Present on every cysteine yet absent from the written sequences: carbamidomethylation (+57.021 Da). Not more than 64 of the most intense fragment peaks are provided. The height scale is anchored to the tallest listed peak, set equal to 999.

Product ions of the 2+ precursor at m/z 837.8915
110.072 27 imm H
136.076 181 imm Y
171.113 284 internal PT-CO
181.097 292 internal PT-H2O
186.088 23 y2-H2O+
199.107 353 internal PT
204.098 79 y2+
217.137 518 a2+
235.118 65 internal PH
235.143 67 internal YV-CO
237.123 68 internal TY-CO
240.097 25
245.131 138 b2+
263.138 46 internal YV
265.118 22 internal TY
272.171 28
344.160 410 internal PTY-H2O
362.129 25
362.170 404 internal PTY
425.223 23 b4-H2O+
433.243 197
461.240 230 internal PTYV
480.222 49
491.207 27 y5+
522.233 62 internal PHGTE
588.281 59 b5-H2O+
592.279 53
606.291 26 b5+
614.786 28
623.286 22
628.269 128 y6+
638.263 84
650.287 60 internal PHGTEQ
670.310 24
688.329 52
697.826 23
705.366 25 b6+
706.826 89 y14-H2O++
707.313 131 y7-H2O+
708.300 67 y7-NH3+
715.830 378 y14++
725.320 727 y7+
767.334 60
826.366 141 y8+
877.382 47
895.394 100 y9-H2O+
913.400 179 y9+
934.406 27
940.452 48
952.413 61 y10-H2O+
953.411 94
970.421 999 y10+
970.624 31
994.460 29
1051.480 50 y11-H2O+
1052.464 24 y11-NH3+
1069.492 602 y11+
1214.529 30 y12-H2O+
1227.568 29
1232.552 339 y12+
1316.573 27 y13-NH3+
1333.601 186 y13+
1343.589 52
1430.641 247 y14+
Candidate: MLPTYVGSTPHGTEQG
Estimated probability: 99%
Next best: none close
PTMs: none
Calculated monoisotopic mass: 1673.7719 Da
Mass error: -2.1 ppm
Intensity explained: 89%
Source protein: Hexokinase-3 (HK3, P52790)
Position in protein: 74-89
Neutral mass: 1673.768 Da
Residues whose order the peaks leave open: M1-L2, G12-E14, Q15-G16

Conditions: This one is from Homo sapiens. Precursor fragmentation: HCD.